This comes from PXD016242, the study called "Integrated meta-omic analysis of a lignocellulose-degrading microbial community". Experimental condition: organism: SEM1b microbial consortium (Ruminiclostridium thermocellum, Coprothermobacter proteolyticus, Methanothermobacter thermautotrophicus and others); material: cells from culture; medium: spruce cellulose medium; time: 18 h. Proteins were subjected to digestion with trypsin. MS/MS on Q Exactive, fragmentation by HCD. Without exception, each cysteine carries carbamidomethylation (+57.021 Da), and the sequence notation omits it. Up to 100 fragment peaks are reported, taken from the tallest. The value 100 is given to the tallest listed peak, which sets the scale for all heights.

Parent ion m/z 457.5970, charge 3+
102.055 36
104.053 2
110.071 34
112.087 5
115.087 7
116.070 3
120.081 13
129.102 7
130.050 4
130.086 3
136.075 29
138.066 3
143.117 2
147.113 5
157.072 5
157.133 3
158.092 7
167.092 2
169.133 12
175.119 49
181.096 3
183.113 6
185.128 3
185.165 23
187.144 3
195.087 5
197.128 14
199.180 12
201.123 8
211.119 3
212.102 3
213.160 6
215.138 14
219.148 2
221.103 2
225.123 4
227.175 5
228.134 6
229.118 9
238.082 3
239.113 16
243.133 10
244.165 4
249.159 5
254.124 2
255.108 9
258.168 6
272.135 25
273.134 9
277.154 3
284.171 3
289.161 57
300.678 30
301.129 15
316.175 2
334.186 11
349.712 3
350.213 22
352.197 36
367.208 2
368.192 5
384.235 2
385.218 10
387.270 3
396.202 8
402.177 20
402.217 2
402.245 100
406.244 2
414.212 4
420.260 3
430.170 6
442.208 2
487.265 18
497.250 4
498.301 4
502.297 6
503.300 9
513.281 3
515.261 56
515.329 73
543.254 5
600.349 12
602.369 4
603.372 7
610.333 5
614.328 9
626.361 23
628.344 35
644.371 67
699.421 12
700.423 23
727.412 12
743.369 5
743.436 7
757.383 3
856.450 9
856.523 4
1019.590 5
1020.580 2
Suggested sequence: ITHYLVELLNR 0.99
Error: -1.9 ppm
Backbone bonds with an ion: 9 of 10
Source protein: Trk system potassium uptake protein TrkA (Cthe_3183, A3DK99)
Observed mass: 1369.769 Da
Residues the ladder does not order: I1-T2
Interpreted peaks:
102.055 imm E
110.071 imm H
112.087 imm R-NH3
136.075 imm Y
158.092 y1-NH3
175.119 y1
185.165 LV-CO internal
187.144 a2
197.128 b2-H2O
199.180 LL-CO internal
201.123 VE-CO internal
211.119 TH-CO internal
213.160 LV internal
215.138 b2
221.103 TH-H2O internal
225.123 EL-H2O internal
227.175 LL internal
228.134 LN internal
229.118 VE internal
239.113 TH internal
243.133 EL internal
249.159 YL-CO internal
258.168 y4(2+)
272.135 y2-NH3
273.134 HY-CO internal
277.154 YL internal
289.161 y2
301.129 HY internal
334.186 b3-H2O
352.197 b3
384.235 y3-H2O
385.218 y3-NH3
402.177 THY internal
402.245 y3
414.212 HYL internal
487.265 a4
497.250 b4-H2O
498.301 y4-NH3
513.281 HYLV internal
515.261 b4
515.329 y4
600.349 a5
610.333 b5-H2O
626.361 y5-H2O
628.344 b5
644.371 y5
699.421 a6
727.412 b6
743.436 y6
856.450 b7
856.523 y7
1019.590 y8